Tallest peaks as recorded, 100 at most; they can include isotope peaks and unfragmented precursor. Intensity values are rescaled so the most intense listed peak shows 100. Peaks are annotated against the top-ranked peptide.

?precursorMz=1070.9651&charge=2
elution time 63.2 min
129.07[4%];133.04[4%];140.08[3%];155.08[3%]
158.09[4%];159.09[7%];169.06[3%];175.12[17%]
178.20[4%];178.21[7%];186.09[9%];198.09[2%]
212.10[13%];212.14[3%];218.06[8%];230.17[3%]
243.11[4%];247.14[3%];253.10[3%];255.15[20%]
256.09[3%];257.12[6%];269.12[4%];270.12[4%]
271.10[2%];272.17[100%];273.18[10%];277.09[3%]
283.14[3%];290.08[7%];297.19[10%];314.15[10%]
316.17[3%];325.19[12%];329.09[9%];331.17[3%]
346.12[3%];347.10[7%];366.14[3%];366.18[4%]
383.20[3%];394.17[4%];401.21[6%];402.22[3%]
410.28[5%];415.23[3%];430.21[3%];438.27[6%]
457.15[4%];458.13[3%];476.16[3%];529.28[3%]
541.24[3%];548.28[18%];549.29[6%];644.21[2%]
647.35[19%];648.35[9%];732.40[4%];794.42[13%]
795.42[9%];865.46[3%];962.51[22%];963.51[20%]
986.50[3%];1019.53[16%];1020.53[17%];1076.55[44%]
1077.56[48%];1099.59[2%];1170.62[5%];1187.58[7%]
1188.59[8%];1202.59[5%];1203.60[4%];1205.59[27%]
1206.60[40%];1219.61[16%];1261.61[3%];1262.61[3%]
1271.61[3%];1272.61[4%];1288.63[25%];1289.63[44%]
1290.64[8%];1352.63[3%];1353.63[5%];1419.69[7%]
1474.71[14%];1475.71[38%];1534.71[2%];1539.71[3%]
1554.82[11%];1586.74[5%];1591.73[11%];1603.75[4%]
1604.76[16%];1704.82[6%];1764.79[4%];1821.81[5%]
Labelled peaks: Imm-C(cam) (133.04), y1-17 (158.09), Imm-W (159.09), y1 (175.12), internal GGP (212.10), internal GQG (243.11), y2-17 (255.15), b3 (257.12), y2 (272.17), y2+i (273.18), internal GGPA (283.14), b4 (314.15), internal PAF (316.17), internal GC[Carbamidomethyl]E-18 (329.09), internal QGC[Carbamidomethyl] (346.12), internal GC[Carbamidomethyl]E (347.10), y3-18 (383.20), y3 (401.21), y3+i (402.22), internal PAFV (415.23), b5-17 (457.15), internal C[Carbamidomethyl]EW (476.16), y4 (548.28), y4+i (549.29), y5 (647.35), y5+i (648.35), y6 (794.42), y6+i (795.42), y7 (865.46), y8 (962.51), y8+i (963.51), y9 (1019.53), y9+i (1020.53), y10 (1076.55), y10+i (1077.56), y11-18 (1187.58), y11-18+i (1188.59), y11 (1205.59), y12-64 (1288.63), y12 (1352.63), y13-64 (1474.71), y14-64 (1603.75)
Top hit: AGQGC[Carbamidomethyl]EWM[Oxidation]EGGPAFVFEPR (0.99)
Modifications: carbamidomethylation on C5 and oxidation on M8; Monoisotopic mass: 2139.9142 Da; Precursor error: +0.7 ppm; Taxon: Mus musculus

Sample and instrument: Organism of origin: Mus musculus. Conditions of this sample: run type: fraction series; material: liver; genotype: Hlcs floxed; time: 24 h fasted; tmt mix: eGFP-injected control and iCre-injected Hlcs liver knockout; fraction: 10. Proteolytic enzyme: trypsin. Peptides were fragmented with HCD and the spectra were recorded on Orbitrap Fusion Lumos.